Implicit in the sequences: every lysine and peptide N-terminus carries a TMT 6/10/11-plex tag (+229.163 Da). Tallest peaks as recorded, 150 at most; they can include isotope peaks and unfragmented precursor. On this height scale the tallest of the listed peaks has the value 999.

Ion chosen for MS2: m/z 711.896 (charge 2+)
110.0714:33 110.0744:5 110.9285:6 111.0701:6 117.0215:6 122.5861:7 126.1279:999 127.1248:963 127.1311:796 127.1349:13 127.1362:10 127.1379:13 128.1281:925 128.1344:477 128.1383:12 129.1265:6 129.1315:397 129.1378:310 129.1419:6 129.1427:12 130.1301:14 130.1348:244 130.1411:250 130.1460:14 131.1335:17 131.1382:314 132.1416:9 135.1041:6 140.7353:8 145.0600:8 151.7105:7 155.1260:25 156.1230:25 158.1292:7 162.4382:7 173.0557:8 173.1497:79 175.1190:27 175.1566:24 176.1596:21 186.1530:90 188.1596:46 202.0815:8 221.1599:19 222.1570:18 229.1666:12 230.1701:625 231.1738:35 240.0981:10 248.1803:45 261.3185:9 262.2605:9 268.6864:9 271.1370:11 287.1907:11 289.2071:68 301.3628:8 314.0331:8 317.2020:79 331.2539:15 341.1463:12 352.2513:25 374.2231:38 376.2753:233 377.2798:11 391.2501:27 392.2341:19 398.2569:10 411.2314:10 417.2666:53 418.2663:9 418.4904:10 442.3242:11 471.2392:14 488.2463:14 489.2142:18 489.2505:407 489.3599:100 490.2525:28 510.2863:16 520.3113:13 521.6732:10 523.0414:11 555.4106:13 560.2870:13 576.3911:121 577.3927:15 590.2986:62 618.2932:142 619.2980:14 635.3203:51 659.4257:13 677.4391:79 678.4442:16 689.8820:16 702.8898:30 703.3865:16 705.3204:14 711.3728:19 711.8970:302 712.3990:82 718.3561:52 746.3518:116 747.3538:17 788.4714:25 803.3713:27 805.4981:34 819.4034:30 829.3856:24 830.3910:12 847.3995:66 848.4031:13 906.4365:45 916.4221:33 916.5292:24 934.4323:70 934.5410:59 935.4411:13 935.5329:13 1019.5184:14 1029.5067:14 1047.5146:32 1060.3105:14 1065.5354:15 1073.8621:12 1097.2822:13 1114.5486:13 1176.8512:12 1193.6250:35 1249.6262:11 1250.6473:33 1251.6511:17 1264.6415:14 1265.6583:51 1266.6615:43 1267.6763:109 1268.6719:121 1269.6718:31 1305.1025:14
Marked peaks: [(376.2753, "y1"), (489.3599, "y2"), (576.3911, "y3"), (677.4391, "y4"), (805.4981, "y5"), (934.5410, "y6"), (317.2020, "b1"), (374.2231, "b2"), (489.2505, "b3"), (618.2932, "b4"), (746.3518, "b5"), (847.3995, "b6"), (934.4323, "b7"), (1047.5146, "b8"), (659.4257, "y4-18"), (788.4714, "y5-17"), (916.5292, "y6-18"), (471.2392, "b3-18"), (829.3856, "b6-18"), (916.4221, "b7-18"), (1029.5067, "b8-18"), (289.2071, "a1"), (590.2986, "a4"), (718.3561, "a5"), (819.4034, "a6"), (906.4365, "a7"), (1019.5184, "a8"), (702.8898, "prec-18^2+"), (711.8970, "prec^2+"), (145.0600, "GD-28 internal"), (173.0557, "GD internal"), (230.1701, "tag ion"), (126.1279, "tag reporter"), (127.1248, "tag reporter"), (127.1311, "tag reporter"), (127.1349, "tag reporter"), (127.1362, "tag reporter"), (127.1379, "tag reporter"), (128.1281, "tag reporter"), (128.1344, "tag reporter"), (128.1383, "tag reporter"), (129.1265, "tag reporter"), (129.1315, "tag reporter"), (129.1378, "tag reporter"), (129.1419, "tag reporter"), (129.1427, "tag reporter"), (130.1301, "tag reporter"), (130.1348, "tag reporter"), (130.1411, "tag reporter"), (130.1460, "tag reporter"), (131.1335, "tag reporter"), (131.1382, "tag reporter"), (132.1416, "tag reporter M+1"), (231.1738, "tag ion M+1"), (377.2798, "y1 M+1"), (490.2525, "b3 M+1"), (577.3927, "y3 M+1"), (619.2980, "b4 M+1"), (678.4442, "y4 M+1"), (703.3865, "prec-18^2+ M+1"), (712.3990, "prec^2+ M+1"), (747.3538, "b5 M+1"), (830.3910, "b6-18 M+1"), (848.4031, "b6 M+1"), (935.4411, "b7 M+1")]
Putative peptide: SGDEQTSLK
Match probability: 99%
Modifications: only the fixed ones
Formula: C54[13C]8H105N13[15N]2O22
Matched intensity: 85%
Bonds covered: 8 of 8
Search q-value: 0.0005
Organism: Pisum sativum
Order taken from the database: none

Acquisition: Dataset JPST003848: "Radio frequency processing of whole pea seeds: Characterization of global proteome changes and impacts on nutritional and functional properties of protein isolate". Organism(s): Lathyrus oleraceus subsp. oleraceus. Sample conditions: material: seed protein isolate. The digest was prepared with trypsin. Recorded with HCD fragmentation (instrument: Q Exactive).